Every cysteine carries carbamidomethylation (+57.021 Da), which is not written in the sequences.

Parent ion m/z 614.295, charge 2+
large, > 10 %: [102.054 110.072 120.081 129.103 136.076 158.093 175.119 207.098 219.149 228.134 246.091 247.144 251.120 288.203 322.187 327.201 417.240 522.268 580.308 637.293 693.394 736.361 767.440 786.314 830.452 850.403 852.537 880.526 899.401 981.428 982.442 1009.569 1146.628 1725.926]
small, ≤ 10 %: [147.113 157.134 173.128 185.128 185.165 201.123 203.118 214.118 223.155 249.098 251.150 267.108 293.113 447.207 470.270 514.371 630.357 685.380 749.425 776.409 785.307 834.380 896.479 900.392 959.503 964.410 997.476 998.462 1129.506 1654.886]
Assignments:
175.119 → y1
322.187 → y2
522.268 → y4
637.293 → y5
736.361 → y6
850.403 → y7
247.144 → b2
158.093 → y1-NH3
964.410 → y8-NH3
219.149 → a2
102.054 → imm. E
120.081 → imm. F
Potential peptides:
1. VFMNVDAEFR, probability 99%
Mods: none; Explained intensity: 33%; Cleavages seen: 7 of 9; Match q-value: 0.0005; Protein's organism: Drosophila melanogaster
Probably co-isolated: IAERPISIEHLYEIR, 3+, precursor 613.68. Ions: b2 185.128, y2 288.203, b4 470.270, y4 580.308, y5 693.394, b7 767.440, y6 830.452, b8 880.526, b9 1009.569, b10 1146.628, y13 1654.886, y14 1725.926

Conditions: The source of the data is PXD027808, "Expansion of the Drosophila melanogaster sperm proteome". The sample under study is from Drosophila melanogaster. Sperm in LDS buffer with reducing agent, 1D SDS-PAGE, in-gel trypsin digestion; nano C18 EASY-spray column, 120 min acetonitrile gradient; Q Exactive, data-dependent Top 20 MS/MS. Cleaved with trypsin. MS instrument: Q Exactive.